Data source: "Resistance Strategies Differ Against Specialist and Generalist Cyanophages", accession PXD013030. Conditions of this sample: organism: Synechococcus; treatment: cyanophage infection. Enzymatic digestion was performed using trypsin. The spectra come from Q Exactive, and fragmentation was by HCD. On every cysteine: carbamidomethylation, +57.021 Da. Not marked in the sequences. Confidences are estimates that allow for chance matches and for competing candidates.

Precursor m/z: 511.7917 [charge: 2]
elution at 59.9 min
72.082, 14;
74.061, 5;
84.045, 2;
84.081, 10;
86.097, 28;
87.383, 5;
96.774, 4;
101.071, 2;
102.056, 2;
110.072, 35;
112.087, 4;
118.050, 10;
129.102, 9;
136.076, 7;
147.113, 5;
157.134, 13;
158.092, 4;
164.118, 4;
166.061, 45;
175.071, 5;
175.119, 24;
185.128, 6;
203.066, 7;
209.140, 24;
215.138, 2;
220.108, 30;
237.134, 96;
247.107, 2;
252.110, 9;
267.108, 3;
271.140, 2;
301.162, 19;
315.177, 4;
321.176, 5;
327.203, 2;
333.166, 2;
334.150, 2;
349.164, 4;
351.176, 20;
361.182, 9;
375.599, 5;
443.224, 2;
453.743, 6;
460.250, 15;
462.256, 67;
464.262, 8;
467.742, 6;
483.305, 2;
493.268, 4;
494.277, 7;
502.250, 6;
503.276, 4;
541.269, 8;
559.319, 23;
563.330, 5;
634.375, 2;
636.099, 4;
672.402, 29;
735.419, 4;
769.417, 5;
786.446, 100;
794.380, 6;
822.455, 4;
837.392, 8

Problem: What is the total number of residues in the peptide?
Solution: The peptide has 9 residues.

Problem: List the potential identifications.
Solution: VHNLVVGER 0.99

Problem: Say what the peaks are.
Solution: 72.082 = Imm-V, 84.045 = Imm-E-H2O, 86.097 = Imm-L/I, 102.056 = Imm-E, 110.072 = Imm-H, 112.087 = Imm-R-NH3, 158.092 = y1-NH3+, 175.119 = y1+, 209.140 = a2+, 237.134 = b2+, 252.110 = int. HN, 327.203 = int. NLV, 333.166 = b3-H2O+, 334.150 = b3-NH3+, 351.176 = b3+, 361.182 = y3+, 443.224 = y4-NH3+, 453.743 = y8-NH3++, 460.250 = y4+, 462.256 = y8++, 464.262 = b4+, 503.276 = prec-NH3++, 559.319 = y5+, 563.330 = b5+, 672.402 = y6+, 769.417 = y7-NH3+, 786.446 = y7+

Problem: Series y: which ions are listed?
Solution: y1, y3, y4, y5, y6, y7 and y8.

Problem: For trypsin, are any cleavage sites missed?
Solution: Missed sites: 0.

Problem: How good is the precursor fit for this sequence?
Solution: Theory gives m/z 511.7907; the error is then +1.9 ppm.